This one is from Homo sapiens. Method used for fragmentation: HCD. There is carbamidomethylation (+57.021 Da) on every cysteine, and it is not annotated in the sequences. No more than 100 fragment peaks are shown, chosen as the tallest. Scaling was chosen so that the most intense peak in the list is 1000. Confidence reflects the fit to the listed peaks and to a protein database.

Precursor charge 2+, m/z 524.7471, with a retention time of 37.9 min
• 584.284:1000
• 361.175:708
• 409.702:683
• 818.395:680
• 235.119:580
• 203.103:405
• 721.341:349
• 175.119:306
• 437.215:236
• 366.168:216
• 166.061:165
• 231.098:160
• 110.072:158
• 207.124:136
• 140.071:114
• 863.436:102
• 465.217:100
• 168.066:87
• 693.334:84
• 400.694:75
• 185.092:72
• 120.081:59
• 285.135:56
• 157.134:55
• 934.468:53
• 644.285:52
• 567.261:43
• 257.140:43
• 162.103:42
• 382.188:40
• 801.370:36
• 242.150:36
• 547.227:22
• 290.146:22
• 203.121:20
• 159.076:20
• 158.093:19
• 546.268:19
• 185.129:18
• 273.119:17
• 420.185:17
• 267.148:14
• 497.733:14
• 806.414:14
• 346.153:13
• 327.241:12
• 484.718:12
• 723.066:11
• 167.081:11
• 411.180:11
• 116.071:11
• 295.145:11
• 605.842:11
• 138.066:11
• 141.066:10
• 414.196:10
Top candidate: TEPHFFDR, probability 99%
Molecular formula: C48H65N13O14; Intensity explained: 81%; Protein's organism: Homo sapiens; Precursor neutral mass: 1047.480 Da; Order not fixed by the main ion series: T1-E2
Interpreted peaks:
  175.119 y1
  290.146 y2
  437.215 y3
  584.284 y4
  721.341 y5
  361.175 y5++
  818.395 y6
  409.702 y6++
  231.098 b2
  158.093 y1-NH3
  273.119 y2-NH3
  420.185 y3-NH3
  567.261 y4-NH3
  801.370 y6-NH3
  400.694 y6-H2O++
  203.103 a2
  207.124 int. PH-CO
  235.119 int. PH
  257.140 int. HF-CO
  267.148 int. FF-CO
  285.135 int. HF
  295.145 int. FF
  382.188 int. PHF
  547.227 int. HFFD
  644.285 int. PHFFD
  110.072 immonium H
  120.081 immonium F